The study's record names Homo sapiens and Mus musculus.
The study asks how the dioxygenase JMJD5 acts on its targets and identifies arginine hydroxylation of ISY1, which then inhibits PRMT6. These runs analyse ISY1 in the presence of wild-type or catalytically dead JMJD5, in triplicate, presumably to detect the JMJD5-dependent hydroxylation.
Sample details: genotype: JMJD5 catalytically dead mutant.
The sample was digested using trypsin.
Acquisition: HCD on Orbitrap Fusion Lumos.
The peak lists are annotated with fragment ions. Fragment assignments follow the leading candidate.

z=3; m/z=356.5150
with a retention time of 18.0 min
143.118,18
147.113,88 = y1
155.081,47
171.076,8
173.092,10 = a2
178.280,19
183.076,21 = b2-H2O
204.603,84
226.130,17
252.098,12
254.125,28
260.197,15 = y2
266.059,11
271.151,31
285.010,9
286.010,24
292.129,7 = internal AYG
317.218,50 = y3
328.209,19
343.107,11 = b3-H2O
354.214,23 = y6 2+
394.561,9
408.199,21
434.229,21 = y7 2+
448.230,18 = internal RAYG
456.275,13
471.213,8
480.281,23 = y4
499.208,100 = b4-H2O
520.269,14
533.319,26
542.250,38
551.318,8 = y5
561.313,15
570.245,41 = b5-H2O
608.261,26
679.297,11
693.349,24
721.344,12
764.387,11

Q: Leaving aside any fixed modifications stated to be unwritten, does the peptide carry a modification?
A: Yes. Modification entry: carbamidomethylation on C3.

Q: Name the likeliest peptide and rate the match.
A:
  EAC[+57.0215]RAYGLK | 99%